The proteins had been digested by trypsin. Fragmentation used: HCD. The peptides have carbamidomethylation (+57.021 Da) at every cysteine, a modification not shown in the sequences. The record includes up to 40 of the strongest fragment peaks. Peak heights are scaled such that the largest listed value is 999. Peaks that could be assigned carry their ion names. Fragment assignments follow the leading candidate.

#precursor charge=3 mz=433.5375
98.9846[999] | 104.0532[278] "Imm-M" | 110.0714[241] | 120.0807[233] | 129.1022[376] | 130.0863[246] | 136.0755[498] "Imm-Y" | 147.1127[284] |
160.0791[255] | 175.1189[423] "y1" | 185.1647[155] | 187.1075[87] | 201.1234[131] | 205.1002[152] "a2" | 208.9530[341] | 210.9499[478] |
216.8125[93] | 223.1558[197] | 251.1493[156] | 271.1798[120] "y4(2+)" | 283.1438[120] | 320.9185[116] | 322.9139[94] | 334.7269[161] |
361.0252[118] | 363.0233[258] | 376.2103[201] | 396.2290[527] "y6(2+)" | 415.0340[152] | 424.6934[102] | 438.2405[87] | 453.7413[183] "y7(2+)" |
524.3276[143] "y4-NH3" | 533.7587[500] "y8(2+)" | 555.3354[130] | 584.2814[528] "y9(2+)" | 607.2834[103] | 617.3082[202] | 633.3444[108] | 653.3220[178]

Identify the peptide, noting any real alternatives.
MTCDSYPIRR, 99%

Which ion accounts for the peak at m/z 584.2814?
The ion at m/z 584.2814 is y9(2+), corresponding to the last 9 residues (TCDSYPIRR), charge 2+.

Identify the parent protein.
Zinc finger CCCH-type antiviral protein 1 (Zc3hav1, Q3UPF5), residues 669 to 678.

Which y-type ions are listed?
y1, y4, y6, y7, y8 and y9.

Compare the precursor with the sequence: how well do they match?
The theoretical value, m/z 433.5375, yields a relative error of 0.0 ppm.